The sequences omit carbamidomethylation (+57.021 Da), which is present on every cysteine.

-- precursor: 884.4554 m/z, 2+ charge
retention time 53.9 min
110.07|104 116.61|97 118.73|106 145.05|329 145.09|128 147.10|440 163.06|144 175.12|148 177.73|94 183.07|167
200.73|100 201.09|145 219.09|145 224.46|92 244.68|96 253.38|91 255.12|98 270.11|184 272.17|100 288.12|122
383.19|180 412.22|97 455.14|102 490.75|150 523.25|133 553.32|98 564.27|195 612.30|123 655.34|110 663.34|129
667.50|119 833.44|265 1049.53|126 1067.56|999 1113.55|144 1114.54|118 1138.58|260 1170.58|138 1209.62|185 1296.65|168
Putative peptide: AESLASAAPHGIVGSTSGR
P(correct): 0.99
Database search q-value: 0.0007
Protein match: Uncharacterized protein (CHLRE_01g022750v5, A0A2K3E663)
Protein positions: 282-300
Taxon: Chlamydomonas reinhardtii
Precursor neutral mass: 1766.896 Da
Residues whose order the peaks leave open: A1-E2, L4-A5, P9-H10, G11-I12, G14-G18
Matched peaks: 110.07 = immonium H, 175.12 = y1, 201.09 = b2, 270.11 = b3-18, 288.12 = b3, 383.19 = b4-18, 564.27 = y6, 612.30 = b7-18, 663.34 = y7, 833.44 = y9, 1049.53 = y11-18, 1067.56 = y11, 1138.58 = y12, 1209.62 = y13, 1296.65 = y14

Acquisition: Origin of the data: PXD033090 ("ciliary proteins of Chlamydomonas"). The sample originates from Chlamydomonas reinhardtii. Conditions of this sample: strain: 21gr (CC-1690, mt+); genotype: wild type; material: cilia. The proteins were cleaved with trypsin. Acquisition details: instrument Q Exactive HF, fragmentation HCD.